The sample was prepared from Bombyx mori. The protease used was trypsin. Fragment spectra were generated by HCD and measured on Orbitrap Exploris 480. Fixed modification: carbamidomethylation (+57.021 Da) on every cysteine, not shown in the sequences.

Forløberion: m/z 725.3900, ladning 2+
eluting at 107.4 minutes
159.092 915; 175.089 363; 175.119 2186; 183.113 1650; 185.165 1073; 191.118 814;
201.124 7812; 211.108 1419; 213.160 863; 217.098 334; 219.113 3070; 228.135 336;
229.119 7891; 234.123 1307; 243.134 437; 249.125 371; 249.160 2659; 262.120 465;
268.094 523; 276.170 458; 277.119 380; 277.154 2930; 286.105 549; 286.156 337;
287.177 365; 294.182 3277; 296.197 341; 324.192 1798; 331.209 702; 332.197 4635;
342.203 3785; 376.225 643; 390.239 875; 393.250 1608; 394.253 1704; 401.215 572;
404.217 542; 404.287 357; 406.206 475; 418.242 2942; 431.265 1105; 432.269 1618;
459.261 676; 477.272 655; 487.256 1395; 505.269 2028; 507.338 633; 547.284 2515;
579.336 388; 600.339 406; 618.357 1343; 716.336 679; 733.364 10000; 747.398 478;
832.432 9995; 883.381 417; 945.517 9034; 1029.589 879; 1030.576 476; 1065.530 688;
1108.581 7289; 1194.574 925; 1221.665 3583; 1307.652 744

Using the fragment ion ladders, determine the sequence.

The precursor's neutral mass is 1448.765 Da, given m/z 725.3900 and charge 2+.

The y ladder begins at 19.018 (water plus a proton) and is read from the C-terminus:
y1 175.119: +156.101 = R
y 331.209: +156.090 = perhaps R, or G + V (order unknown)
y 418.242: +87.033 = S
y 547.284: +129.042 = E
y 733.364: +186.080 = W
y 832.432: +99.068 = V
y 945.517: +113.085 = L/I
y 1108.581: +163.064 = Y
y 1221.665: +113.084 = L/I
Gap between the last y ion and the whole peptide (MH+): 228.11 = perhaps D + L/I, or E + V, or M + P (order unknown)

Reading the b ions from the N-terminus, with a proton (1.007) as the start:
b2 229.119: +228.112 = perhaps D + L/I, or E + V, or M + P (order unknown)
b3 342.203: +113.084 = L/I
b4 505.269: +163.066 = Y
b5 618.357: +113.088 = L/I

What the steps support is <gap 228.112>LYLVWES<gap 156.090>R; they leave the rest open. Leu and Ile weigh the same, so both are written L.

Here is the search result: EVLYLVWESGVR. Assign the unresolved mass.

228.112 Da is EV, whose residues add up to 228.111.
156.090 Da is GV, whose residues add up to 156.090.
The peptide's calculated mass is 1448.766 Da.

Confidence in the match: near certain
Peak labels: y1 (175.119); y3 (331.209); y4 (418.242); y5 (547.284); y6 (733.364); y7 (832.432); y8 (945.517); y9 (1108.581); y10 (1221.665); b2 (229.119); b3 (342.203); b4 (505.269); b5 (618.357); y4-NH3 (401.215); y6-NH3 (716.336); b2-H2O (211.108); b3-H2O (324.192); b4-H2O (487.256); b5-H2O (600.339); a2 (201.124); a4 (477.272); int VL-CO (185.165); int VL (213.160); int LY-CO (249.160); int LY (277.154); int VW (286.156); int VLY (376.225); int LYL (390.239); immonium W (159.092)